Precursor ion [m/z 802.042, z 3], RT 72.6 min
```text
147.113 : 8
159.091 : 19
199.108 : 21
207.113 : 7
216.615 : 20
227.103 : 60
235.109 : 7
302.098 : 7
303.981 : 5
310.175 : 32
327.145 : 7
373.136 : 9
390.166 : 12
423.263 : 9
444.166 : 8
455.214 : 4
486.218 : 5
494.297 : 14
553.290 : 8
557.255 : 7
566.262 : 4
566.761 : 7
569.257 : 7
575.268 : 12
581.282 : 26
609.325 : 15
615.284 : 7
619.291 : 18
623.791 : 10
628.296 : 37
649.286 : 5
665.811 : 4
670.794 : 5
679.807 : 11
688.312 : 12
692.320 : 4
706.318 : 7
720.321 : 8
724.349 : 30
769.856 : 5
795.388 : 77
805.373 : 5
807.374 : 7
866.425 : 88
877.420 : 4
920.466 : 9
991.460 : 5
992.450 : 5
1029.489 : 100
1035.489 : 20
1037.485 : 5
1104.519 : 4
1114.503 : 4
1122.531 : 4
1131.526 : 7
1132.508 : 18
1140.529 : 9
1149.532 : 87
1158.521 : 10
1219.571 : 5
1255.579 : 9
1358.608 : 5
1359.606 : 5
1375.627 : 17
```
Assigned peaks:
147.11 → y1
159.09 → immonium W
199.11 → int(PE-CO)
207.11 → int(YA-CO)
227.10 → int(PE)
235.11 → int(YA)
302.10 → int(ADD)
310.18 → y2
327.15 → b3-H2O
373.14 → int(AADD)
390.17 → int(PEY)
423.26 → y3
455.21 → int(PEID)
494.30 → y4
553.29 → a5
566.26 → b10-H2O++
566.76 → b10-NH3++
569.26 → int(PEIDN)
575.27 → b10++
581.28 → b5
609.33 → y5
615.28 → b11-NH3++
619.29 → y11-H2O++
623.79 → b11++
628.30 → y11++
679.81 → b12-NH3++
688.31 → b12++
724.35 → y6
769.86 → b13++
795.39 → y7
805.37 → b14++
807.37 → b7
866.43 → y8
920.47 → b8
1029.49 → y9
1035.49 → b9
1114.50 → y19-H2O++
1131.53 → b10-H2O
1132.51 → b10-NH3
1140.53 → y10-H2O
1149.53 → b10
1158.52 → y10
1255.58 → y11
1358.61 → b12-NH3
1359.61 → b12-NH3 13C
1375.63 → b12
Best match: GTWVHPEIDNPEYAADDAIYK
Match confidence: 0.99
Mods: none
Calculated mass: 2403.1019 Da
Backbone bonds with an ion: 15 of 20
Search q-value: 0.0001
From protein: Calreticulin (calr3a, Q6PE26)
Neutral mass: 2403.104 Da

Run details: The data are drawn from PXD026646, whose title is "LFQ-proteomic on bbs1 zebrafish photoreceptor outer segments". Species of origin: Danio rerio. Sample conditions: material: photoreceptor outer segments (retina); genotype: bbs1 knockout; time: adult, 5 months; extract: sucrose gradient enriched outer segments. Enzyme: trypsin. MS/MS on Q Exactive HF, fragmentation by HCD.